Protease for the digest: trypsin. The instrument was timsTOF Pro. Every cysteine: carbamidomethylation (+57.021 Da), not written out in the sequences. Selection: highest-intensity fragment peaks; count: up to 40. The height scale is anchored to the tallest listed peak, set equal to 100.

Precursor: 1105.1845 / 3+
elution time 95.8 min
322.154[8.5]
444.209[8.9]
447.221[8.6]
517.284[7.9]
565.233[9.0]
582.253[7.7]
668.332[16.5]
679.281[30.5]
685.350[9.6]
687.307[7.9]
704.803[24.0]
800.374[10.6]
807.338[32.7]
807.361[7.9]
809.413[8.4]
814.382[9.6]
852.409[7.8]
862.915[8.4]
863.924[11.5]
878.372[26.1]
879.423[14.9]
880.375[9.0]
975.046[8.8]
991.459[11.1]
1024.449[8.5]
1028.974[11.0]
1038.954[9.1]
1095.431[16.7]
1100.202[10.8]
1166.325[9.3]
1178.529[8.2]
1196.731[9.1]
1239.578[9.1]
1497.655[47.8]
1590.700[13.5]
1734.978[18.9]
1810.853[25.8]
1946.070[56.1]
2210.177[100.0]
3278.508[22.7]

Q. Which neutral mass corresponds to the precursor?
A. 3312.532 Da, obtained as 3 × (m/z − 1.00728).

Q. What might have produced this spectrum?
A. AAVSDQLDNTYTM[Oxidation]ALLSYTFTLAQNQDM[Oxidation]R [very strong, 99%]

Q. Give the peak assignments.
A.
* 322.154 = y2
* 565.233 = y4
* 679.281 = y5
* 807.338 = y6
* 878.372 = y7
* 991.459 = y8
* 1239.578 = y10
* 1590.700 = y13
* 852.409 = y14 2+
* 444.209 = b5
* 685.350 = b7
* 800.374 = b8
* 1178.529 = b11
* 1497.655 = b14
* 1810.853 = b17
* 814.382 = y7-CH4SO
* 668.332 = b7-NH3

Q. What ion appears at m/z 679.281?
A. Peak at m/z 679.281, assigned y5: the last 5 residues (NQDMR), charge 1+.

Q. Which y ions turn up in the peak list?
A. y2, y4, y5, y6, y7, y8, y10, y13 and y14.

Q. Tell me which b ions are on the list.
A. b5, b7, b8, b11, b14 and b17.

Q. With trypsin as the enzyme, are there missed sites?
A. No site was missed.